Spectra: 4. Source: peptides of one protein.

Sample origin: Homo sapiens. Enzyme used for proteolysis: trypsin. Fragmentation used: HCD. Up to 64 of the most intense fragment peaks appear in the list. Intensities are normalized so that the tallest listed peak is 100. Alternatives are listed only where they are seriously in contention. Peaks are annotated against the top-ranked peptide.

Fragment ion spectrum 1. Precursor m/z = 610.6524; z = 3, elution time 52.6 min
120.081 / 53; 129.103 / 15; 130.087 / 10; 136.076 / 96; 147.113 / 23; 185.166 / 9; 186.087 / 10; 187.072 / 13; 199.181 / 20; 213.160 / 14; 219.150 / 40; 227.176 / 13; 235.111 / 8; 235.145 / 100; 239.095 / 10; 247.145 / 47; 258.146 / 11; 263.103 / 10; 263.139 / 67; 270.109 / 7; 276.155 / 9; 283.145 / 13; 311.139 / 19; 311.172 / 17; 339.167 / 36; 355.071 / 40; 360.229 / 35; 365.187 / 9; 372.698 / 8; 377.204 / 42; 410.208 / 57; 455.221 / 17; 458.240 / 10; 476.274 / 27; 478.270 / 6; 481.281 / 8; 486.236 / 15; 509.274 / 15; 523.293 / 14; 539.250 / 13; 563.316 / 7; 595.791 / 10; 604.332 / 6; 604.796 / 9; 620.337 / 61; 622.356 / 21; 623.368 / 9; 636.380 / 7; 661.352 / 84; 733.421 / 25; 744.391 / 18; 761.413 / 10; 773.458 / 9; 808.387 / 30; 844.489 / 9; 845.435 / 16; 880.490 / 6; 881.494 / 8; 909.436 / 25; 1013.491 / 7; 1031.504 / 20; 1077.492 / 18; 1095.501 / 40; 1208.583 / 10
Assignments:
y1 +K: 147.113
y2 +E: 276.155
y3 +T: 377.204
y4 +V: 476.274
y5 +Q: 604.332
y6 +G: 661.352
y7 +M(ox): 808.387
y8 +T: 909.436
y8(2+): 455.221
y10 +GE: 1095.501
y11 +L: 1208.583
y11(2+): 604.796
b2 +VY: 263.139
b3 +F: 410.208
b4 +V: 509.274
b5 +L: 622.356
y1-18: 129.103
y1-17: 130.087
y2-18: 258.146
y7-64: 744.391
y8-64: 845.435
y10-64: 1031.504
y10-18: 1077.492
y10-18(2+): 539.250
y11-18(2+): 595.791
a2: 235.145
a4: 481.281
VL-28 internal: 185.166
GQ internal: 186.087
GE internal: 187.072
LL-28 internal: 199.181
VL internal: 213.160
FV-28 internal: 219.150
LL internal: 227.176
FV internal: 247.145
YF-28 internal: 283.145
YF internal: 311.139
FVL internal: 360.229
YFVL internal: 523.293
immonium F: 120.081
immonium Y: 136.076
Peptide call: VYFVLLGETM(ox)GQVTEK (firm)

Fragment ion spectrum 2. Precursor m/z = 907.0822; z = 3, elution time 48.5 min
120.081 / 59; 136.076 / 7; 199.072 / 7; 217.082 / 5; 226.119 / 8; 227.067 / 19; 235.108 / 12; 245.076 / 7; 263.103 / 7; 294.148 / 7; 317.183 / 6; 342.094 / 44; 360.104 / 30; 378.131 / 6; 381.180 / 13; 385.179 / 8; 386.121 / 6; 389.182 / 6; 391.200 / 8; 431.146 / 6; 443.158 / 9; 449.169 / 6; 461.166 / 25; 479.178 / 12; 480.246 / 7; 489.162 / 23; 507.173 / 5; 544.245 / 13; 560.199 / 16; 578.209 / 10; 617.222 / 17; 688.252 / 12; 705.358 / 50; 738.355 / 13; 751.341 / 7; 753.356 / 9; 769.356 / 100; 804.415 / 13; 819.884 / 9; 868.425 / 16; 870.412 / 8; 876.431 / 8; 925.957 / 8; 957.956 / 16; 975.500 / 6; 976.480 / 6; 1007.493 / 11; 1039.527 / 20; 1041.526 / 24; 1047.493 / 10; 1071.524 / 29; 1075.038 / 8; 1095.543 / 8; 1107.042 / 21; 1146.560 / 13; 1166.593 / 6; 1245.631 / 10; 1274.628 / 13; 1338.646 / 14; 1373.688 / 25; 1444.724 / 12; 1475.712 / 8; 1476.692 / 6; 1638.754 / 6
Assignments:
y2 +M(ox)K: 294.148
y3 +S: 381.180
y4 +Y: 544.245
y6 +PQ: 769.356
y6(2+): 385.179
y7 +V: 868.425
y10 +GGI: 1095.543
y11 +A: 1166.593
y13 +GD: 1338.646
y14 +H: 1475.712
y14(2+): 738.355
y15 +Y: 1638.754
y15(2+): 819.884
y16(2+) +I: 876.431
y17(2+) +Y: 957.956
y18(2+) +V: 1007.493
y20(2+) +GA: 1071.524
y21(2+) +A: 1107.042
b2 +ED: 245.076
b3 +D: 360.104
b4 +F: 507.173
b5 +A: 578.209
y3-64: 317.183
y4-64: 480.246
y6-64: 705.358
y6-18: 751.341
y17-64(2+): 925.957
y18-64(2+): 975.500
y20-64(2+): 1039.527
y21-64(2+): 1075.038
b2-18: 227.067
b3-18: 342.094
b4-18: 489.162
b5-18: 560.199
b6-18: 617.222
b7-18: 688.252
a2: 217.082
a4: 479.178
PQ internal: 226.119
DF-28 internal: 235.108
DF internal: 263.103
DDF internal: 378.131
PQY internal: 389.182
GAVY internal: 391.200
DDFA internal: 449.169
immonium F: 120.081
immonium Y: 136.076
Peptide call: EDDFAGAVYIYHGDAGGIVPQYSM(ox)K (firm)

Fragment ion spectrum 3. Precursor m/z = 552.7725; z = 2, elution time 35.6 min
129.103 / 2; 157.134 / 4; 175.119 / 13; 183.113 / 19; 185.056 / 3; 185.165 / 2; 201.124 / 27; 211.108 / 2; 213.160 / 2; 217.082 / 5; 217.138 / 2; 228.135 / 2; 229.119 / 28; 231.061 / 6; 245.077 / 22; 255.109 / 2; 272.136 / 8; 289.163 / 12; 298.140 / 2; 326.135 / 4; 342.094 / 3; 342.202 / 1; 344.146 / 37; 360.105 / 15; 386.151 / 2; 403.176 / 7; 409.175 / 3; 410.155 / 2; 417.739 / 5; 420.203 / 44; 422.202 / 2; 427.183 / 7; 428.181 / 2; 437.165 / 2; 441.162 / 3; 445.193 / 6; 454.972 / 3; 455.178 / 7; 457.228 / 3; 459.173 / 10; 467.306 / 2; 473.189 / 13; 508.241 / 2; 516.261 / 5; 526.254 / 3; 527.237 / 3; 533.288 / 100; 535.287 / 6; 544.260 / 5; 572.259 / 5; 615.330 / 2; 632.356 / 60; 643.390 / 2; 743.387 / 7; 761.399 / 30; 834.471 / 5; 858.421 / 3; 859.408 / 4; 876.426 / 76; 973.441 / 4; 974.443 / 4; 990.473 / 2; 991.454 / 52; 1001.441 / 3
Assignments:
y1 +R: 175.119
y2 +N: 289.163
y3 +M: 420.203
y4 +I: 533.288
y5 +V: 632.356
y6 +E: 761.399
y7 +D: 876.426
y8 +N(deam): 991.454
b2 +LN(deam): 229.119
b3 +D: 344.146
b4 +E: 473.189
b5 +V: 572.259
y2-17: 272.136
y3-17: 403.176
y4-17: 516.261
y5-17: 615.330
y6-18: 743.387
y7-18: 858.421
y7-17: 859.408
y8-18: 973.441
b2-18: 211.108
b3-18: 326.135
b4-18: 455.178
a2: 201.124
a4: 445.193
precursor-17(2+): 544.260
VI-28 internal: 185.165
VI internal: 213.160
DE-28 internal: 217.082
N(deam)D internal: 231.061
DE internal: 245.077
N(deam)DE-18 internal: 342.094
EVI internal: 342.202
N(deam)DE internal: 360.105
DEVI internal: 457.228
N(deam)DEV internal: 459.173
y8-18+i: 974.443
Peptide call: LN(deam)DEVIMNR (firm)

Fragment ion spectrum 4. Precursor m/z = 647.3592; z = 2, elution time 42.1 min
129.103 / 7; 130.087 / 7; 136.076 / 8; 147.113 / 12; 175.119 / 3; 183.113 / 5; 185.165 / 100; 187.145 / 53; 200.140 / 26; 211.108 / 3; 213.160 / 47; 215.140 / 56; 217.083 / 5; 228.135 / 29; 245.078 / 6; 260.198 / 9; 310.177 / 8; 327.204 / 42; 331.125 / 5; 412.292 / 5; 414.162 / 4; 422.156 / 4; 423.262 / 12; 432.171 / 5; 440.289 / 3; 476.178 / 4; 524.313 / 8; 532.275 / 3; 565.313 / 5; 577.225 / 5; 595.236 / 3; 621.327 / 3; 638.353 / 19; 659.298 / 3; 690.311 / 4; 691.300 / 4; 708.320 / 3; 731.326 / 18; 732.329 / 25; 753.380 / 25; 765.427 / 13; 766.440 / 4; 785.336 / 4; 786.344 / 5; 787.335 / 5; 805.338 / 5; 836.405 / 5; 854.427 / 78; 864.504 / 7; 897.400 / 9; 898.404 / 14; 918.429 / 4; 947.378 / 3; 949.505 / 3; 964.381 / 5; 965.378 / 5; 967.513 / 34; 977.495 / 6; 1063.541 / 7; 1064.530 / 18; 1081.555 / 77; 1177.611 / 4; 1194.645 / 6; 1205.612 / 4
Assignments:
y1 +K: 147.113
y2 +L: 260.198
y3 +Y: 423.262
y4 +T: 524.313
y5 +N: 638.353
y6 +D: 753.380
y7 +T: 854.427
y8 +L: 967.513
y9 +N: 1081.555
y10 +L: 1194.645
b2 +VL: 213.160
b3 +N: 327.204
b4 +L: 440.289
y1-18: 129.103
y1-17: 130.087
y5-17: 621.327
y8-18: 949.505
y9-18: 1063.541
y9-17: 1064.530
y9-18(2+): 532.275
y10-17: 1177.611
b3-17: 310.177
a2: 185.165
a4: 412.292
LT-28 internal: 187.145
LN-28 internal: 200.140
LT internal: 215.140
TD internal: 217.083
LN internal: 228.135
TDN internal: 331.125
TDNT internal: 432.171
immonium Y: 136.076
Peptide call: VLNLTDNTYLK (firm)

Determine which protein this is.
Integrin alpha-9 (ITGA9, Q13797).

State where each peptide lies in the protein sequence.
VLNLTDNTYLK (223-233), LNDEVIMNR (234-242), EDDFAGAVYIYHGDAGGIVPQYSMK (389-413), VYFVLLGETMGQVTEK (530-545).

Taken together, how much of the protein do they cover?
covered=61; length=1035 residues; coverage=6%